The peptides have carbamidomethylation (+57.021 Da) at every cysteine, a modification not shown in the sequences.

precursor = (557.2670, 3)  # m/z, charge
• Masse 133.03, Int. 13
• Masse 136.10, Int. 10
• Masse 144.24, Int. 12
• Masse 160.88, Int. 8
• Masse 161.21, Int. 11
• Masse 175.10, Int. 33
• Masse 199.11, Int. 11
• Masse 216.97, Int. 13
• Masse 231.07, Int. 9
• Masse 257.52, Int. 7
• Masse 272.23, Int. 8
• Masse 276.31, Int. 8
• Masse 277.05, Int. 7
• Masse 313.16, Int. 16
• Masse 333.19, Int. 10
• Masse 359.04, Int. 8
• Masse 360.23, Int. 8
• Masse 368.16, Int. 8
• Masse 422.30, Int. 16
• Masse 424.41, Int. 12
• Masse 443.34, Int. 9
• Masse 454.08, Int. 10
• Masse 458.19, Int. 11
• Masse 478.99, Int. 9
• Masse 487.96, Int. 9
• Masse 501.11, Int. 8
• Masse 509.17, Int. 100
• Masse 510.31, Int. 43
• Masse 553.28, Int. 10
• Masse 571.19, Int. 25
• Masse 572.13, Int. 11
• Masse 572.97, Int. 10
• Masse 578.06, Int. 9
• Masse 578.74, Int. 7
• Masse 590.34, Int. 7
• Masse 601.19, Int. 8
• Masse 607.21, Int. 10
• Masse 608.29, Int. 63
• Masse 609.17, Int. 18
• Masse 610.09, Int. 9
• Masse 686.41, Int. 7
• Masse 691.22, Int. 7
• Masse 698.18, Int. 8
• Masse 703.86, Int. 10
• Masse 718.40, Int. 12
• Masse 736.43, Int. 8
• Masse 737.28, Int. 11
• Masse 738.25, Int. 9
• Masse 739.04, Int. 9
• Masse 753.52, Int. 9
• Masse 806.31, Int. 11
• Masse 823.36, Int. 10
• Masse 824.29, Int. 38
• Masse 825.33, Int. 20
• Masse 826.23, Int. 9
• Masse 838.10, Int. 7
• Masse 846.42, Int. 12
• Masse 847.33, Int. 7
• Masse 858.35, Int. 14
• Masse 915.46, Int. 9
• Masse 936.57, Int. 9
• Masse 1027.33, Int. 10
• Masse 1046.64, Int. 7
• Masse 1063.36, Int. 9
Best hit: KALEEFQSEVSSCR, probability 99%
PTMs: only the fixed ones; Chemical formula: C69H112N20O26S; Calculated mass: 1668.7777 Da; Precursor error: +0.9 ppm; Matched intensity: 54%; Backbone bonds with an ion: 9 of 13; Precursor neutral mass: 1668.779 Da
Explained peaks: 175.10 [y1] | 422.30 [y3] | 509.17 [y4] | 608.29 [y5] | 737.28 [y6] | 824.29 [y7] | 313.16 [b3] | 571.19 [b5] | 718.40 [b6] | 846.42 [b7] | 590.34 [y5-H2O] | 806.31 [y7-H2O] | 553.28 [b5-H2O] | 915.46 [b8-H2O] | 458.19 [b8-H2O++] | 510.31 [y4 13C] | 572.13 [b5 13C] | 609.17 [y5 13C] | 825.33 [y7 13C] | 847.33 [b7 13C]

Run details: The sample was taken from Mus musculus. Proteolytic enzyme: trypsin. Fragment tolerance: 0.5 m/z.